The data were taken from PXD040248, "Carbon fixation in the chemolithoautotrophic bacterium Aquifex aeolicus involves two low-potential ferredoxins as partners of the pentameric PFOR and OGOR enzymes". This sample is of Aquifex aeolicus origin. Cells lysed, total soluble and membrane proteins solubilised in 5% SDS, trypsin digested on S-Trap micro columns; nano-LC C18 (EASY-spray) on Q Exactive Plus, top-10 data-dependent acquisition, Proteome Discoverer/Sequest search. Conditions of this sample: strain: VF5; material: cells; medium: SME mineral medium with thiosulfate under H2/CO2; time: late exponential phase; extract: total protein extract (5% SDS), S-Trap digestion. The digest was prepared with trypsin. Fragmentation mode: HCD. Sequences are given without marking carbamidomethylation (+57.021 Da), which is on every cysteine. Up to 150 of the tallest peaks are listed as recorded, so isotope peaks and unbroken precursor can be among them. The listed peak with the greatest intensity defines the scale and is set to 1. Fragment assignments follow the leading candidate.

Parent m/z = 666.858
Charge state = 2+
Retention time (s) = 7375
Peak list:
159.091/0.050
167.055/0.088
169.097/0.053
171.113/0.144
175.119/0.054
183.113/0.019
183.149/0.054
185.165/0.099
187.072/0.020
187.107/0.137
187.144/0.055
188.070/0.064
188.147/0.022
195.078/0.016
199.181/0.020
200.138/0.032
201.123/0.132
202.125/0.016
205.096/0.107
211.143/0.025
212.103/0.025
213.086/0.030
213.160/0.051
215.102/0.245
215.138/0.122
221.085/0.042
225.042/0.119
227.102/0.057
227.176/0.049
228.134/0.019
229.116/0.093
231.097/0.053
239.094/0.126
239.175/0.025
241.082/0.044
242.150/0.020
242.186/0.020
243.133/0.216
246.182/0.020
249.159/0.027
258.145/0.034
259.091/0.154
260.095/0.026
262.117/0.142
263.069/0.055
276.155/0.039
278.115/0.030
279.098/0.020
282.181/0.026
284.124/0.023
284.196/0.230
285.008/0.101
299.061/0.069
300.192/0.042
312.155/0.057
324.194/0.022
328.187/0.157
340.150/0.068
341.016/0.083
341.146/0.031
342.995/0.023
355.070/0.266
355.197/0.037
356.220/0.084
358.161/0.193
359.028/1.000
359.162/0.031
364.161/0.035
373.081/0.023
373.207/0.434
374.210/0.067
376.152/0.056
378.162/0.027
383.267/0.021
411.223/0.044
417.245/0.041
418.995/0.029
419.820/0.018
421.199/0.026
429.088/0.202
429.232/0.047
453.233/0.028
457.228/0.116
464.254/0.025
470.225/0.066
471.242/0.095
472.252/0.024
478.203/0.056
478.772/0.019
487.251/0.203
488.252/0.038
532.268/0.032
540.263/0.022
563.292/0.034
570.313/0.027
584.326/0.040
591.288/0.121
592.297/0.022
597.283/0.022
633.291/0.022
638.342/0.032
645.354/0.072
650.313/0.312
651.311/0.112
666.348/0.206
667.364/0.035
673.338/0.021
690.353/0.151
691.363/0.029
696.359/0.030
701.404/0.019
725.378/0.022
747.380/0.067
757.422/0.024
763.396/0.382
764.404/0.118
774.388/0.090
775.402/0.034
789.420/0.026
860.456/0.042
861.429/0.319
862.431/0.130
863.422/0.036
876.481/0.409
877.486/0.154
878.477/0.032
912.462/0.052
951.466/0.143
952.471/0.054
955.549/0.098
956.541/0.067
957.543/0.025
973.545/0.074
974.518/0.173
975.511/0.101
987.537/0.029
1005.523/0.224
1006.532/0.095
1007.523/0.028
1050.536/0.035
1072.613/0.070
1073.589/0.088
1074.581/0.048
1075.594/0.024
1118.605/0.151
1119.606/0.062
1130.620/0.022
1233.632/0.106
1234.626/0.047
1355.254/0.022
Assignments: 276.16 is y2 | 373.21 is y3 | 487.25 is y4 | 650.31 is y5 | 763.40 is y6 | 876.48 is y7 | 1005.52 is y8 | 1118.61 is y9 | 1233.63 is y10 | 215.10 is b2 | 328.19 is b3 | 457.23 is b4 | 570.31 is b5 | 258.15 is y2-H2O | 355.20 is y3-H2O | 470.23 is y4-NH3 | 633.29 is y5-NH3 | 187.11 is a2 | 300.19 is a3 | 429.23 is a4 | 340.15 is DLE-H2O internal | 341.15 is NPE internal | 356.22 is LEL internal | 358.16 is DLE internal | 471.24 is DLEL internal | 488.25 is LYNP internal | 359.16 is DLE internal isotope | 374.21 is y3 isotope | 651.31 is y5 isotope | 764.40 is y6 isotope | 877.49 is y7 isotope | 1006.53 is y8 isotope | 1119.61 is y9 isotope | 1234.63 is y10 isotope
Putative IDs: {"VDLELLYNPEK": "very strong"}
Calculated monoisotopic mass: 1331.6973 Da; Matched intensity: 35%; Protein: Uncharacterized lipoprotein aq_1262 (aq_1262, O67301); Residues: 469-479; Order not fixed by the main ion series: E10-K11